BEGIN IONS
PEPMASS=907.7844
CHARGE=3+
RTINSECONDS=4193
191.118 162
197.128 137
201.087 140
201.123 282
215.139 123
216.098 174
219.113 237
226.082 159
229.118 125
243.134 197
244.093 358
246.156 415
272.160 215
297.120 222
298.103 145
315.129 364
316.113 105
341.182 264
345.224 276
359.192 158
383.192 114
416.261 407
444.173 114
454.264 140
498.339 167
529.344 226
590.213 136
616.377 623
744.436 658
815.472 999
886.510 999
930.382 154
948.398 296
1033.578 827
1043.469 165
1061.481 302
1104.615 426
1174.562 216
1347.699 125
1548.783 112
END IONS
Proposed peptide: TGLSIDDMDLIEANEAFAAQSIAVAR
Assignment confidence: high, 99%
Modifications: none | Elemental formula: C116H189N31O42S | Theoretical neutral mass: 2720.3327 Da | Matched intensity: 92% | Bond coverage: 16 of 25 | Measured neutral mass: 2720.331 Da | Order taken from the database: T1-L3, I5-D9, E12-A13, N14-E15, A25-R26
What each peak is: 191.118 is internal-AF-CO | 201.087 is internal-EA | 201.123 is internal-LS | 215.139 is internal-IE-CO | 216.098 is internal-QS | 219.113 is internal-AF | 226.082 is internal-NE-H2O | 229.118 is internal-ID | 243.134 is internal-IE | 244.093 is internal-NE | 246.156 is y2 | 272.160 is b3 | 297.120 is internal-EAN-H2O | 315.129 is internal-EAN | 341.182 is b4-H2O | 345.224 is y3 | 359.192 is b4 | 416.261 is y4 | 444.173 is internal-EANE | 454.264 is b5-H2O | 529.344 is y5 | 616.377 is y6 | 744.436 is y7 | 815.472 is y8 | 886.510 is y9 | 930.382 is b9-H2O | 948.398 is b9 | 1033.578 is y10 | 1043.469 is b10-H2O | 1061.481 is b10 | 1104.615 is y11 | 1174.562 is b11 | 1347.699 is y13

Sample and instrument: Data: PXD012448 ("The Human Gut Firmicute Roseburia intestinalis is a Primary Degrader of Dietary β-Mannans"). Taxon: Roseburia intestinalis L1-82. The proteins had been digested by trypsin. The instrument was Q Exactive, and the fragmentation method was HCD.